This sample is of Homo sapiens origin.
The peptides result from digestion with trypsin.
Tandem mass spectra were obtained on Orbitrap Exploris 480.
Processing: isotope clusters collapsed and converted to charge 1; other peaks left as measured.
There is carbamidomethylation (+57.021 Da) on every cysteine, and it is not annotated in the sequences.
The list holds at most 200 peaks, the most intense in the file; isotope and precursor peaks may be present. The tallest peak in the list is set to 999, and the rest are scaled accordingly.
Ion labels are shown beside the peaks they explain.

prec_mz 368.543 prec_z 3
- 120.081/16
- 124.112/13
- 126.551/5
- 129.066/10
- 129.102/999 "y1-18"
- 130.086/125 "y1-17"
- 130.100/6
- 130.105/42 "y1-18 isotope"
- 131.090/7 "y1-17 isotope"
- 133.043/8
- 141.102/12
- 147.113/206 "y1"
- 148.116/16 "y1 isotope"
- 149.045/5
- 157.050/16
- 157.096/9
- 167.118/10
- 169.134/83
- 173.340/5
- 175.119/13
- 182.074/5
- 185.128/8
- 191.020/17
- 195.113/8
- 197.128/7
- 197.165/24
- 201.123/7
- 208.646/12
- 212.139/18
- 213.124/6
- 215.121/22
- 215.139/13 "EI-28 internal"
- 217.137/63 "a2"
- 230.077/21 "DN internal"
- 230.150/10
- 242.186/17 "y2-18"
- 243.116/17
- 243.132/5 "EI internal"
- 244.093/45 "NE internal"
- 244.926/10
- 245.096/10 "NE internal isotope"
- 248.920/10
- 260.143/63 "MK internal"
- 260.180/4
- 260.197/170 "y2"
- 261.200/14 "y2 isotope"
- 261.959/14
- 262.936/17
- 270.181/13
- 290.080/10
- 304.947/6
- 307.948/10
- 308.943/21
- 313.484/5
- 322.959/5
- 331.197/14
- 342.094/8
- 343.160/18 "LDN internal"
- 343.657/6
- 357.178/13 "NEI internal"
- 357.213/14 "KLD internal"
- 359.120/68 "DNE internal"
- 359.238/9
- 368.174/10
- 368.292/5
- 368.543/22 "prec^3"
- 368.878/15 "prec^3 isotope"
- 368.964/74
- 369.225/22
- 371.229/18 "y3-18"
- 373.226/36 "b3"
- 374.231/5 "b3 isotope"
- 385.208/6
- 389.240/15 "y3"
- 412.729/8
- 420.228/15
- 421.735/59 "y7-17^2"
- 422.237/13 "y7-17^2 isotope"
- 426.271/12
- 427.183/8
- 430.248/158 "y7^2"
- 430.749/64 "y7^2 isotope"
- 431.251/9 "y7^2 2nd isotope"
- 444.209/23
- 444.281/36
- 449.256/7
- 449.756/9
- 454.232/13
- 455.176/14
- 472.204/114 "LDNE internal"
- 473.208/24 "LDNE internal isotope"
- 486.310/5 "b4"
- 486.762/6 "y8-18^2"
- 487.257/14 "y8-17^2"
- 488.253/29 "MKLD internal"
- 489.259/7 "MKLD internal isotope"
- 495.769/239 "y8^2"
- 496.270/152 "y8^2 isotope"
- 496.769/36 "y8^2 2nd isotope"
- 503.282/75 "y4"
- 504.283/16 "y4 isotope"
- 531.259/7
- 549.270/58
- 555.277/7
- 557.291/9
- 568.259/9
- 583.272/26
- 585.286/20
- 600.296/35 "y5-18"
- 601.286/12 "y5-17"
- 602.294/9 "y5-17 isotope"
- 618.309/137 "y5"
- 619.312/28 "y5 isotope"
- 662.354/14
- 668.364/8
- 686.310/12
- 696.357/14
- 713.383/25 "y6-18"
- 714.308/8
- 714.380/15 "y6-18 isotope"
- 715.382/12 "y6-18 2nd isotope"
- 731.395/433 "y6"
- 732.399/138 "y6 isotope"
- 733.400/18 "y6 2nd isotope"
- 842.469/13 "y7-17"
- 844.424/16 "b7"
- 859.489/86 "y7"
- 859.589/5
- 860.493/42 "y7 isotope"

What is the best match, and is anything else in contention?
IMKLDNEIK (secure, 99%)

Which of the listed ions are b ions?
b3, b4 and b7.

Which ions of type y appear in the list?
y1, y2, y3, y4, y5, y6, y7 and y8.

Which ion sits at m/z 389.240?
The ion y3 gives the peak at m/z 389.240; it corresponds to the last 3 residues (EIK), charge 1+.